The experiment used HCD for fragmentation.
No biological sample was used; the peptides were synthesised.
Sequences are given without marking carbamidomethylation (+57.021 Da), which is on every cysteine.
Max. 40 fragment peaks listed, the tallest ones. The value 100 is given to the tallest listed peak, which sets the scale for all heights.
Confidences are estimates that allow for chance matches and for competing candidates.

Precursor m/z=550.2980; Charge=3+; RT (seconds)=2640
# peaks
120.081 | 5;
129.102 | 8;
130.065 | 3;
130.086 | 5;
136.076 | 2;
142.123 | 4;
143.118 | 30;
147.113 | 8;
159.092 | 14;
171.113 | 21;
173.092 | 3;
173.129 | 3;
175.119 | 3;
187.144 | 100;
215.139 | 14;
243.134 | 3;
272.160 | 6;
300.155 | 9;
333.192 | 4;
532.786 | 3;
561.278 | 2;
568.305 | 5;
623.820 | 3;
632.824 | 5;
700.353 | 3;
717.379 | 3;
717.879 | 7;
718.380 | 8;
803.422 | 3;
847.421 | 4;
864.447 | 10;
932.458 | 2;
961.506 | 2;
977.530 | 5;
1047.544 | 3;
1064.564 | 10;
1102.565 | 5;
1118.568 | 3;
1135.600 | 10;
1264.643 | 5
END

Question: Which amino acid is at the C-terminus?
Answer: K, lysine.

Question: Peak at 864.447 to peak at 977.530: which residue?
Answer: The interval measures 113.083 and matches leucine or isoleucine (L/I), residue mass 113.084.

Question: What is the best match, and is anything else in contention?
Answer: TLGLEASIFRNNWK (99%)

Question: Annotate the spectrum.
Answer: imm. F at 120.081; y1-18 at 129.102; y1-17 at 130.086; internal LG-28 at 143.118; y1 at 147.113; imm. W at 159.092; internal LG at 171.113; a2 at 187.144; b2 at 215.139; internal LE at 243.134; b3 at 272.160; internal GLE at 300.155; y2 at 333.192; y8^2 at 532.786; y4 at 561.278; y9^2 at 568.305; y10-18^2 at 623.820; y10^2 at 632.824; y5-17 at 700.353; y5 at 717.379; y12^2 at 717.879; y12^2 M+1 at 718.380; y6-17 at 847.421; y6 at 864.447; y7 at 977.530; y8-17 at 1047.544; y8 at 1064.564; y9-17 at 1118.568; y9 at 1135.600; y10 at 1264.643

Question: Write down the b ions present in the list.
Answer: b2 and b3.